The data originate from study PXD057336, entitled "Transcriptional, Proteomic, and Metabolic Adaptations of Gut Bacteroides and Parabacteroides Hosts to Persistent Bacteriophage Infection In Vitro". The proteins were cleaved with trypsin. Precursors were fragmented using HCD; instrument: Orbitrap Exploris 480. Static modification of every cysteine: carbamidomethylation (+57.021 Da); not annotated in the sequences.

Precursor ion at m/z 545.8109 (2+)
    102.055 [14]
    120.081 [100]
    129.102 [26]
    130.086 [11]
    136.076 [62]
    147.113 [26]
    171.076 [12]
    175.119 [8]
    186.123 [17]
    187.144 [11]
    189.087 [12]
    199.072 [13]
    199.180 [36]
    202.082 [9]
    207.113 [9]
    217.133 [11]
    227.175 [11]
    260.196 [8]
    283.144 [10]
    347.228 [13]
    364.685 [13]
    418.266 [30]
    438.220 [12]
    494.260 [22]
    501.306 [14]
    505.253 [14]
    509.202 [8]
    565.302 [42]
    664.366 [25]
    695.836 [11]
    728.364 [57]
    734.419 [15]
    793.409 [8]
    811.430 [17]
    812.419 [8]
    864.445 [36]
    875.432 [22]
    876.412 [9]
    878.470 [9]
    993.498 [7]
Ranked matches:
- IIAGEIPSYK (90%)
Formula: C51H83N11O15 | Monoisotopic mass: 1089.6070 Da | Mass error: +0.2 ppm | Matched intensity: 32% | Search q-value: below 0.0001 | Order taken from the database: G4-I6, P7-Y9
Ions assigned: 102.06 imm E, 129.10 y1-H2O, 130.09 y1-NH3, 136.08 imm Y, 147.11 y1, 199.18 a2, 227.18 b2, 494.26 y4, 793.41 y7, 864.45 y8
Likely co-fragmented peptide: ESFYM(ox)ASLK/2 at m/z 546.26, with 260.20 y2, 347.23 y3, 418.27 y4, 565.30 y5, 728.36 y6, 875.43 y7